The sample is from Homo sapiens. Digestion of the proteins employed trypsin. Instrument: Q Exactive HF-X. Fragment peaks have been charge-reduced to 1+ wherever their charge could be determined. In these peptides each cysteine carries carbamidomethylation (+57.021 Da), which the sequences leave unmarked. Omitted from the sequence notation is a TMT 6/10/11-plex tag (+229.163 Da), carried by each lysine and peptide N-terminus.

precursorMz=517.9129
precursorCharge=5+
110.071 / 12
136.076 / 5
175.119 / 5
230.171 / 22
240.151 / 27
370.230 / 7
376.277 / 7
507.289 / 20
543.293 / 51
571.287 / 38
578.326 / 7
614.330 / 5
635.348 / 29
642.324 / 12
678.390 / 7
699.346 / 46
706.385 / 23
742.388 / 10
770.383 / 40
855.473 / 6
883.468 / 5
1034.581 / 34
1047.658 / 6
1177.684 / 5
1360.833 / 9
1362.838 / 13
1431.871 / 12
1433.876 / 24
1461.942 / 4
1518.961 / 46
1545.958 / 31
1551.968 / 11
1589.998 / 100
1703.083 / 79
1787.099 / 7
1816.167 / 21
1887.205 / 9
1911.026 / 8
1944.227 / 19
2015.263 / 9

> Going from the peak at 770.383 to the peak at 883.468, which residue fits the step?
Between the peaks lies a gap of 113.085, matching leucine or isoleucine (L/I), for which the residue mass is 113.084.

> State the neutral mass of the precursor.
2584.528 Da; that is (m/z − 1.00728) times 5.

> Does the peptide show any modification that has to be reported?
Yes: oxidation on M1.

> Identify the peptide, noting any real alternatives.
M[Oxidation]GHAGAIIAGGKGGAKEK
How sure: 99%
Runners-up: nothing close

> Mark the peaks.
{"110.071": "immonium H", "230.171": "cleaved tag", "370.230": "b2-64", "376.277": "y1", "507.289": "b3-64", "543.293": "a3", "571.287": "b3", "578.326": "b4-64", "614.330": "a4", "635.348": "b5-64", "642.324": "b4", "699.346": "b5", "706.385": "b6-64", "742.388": "a6", "770.383": "b6", "855.473": "a7", "883.468": "b7", "1047.658": "y6", "1461.942": "y8", "1518.961": "y9", "1589.998": "y10", "1703.083": "y11", "1816.167": "y12", "1887.205": "y13", "1944.227": "y14", "2015.263": "y15"}

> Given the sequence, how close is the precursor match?
Against the calculated m/z of 517.9132, the error is -0.5 ppm.

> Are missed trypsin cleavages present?
Uncut after K12 and K16; total 2.

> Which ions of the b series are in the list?
b3, b4, b5, b6 and b7.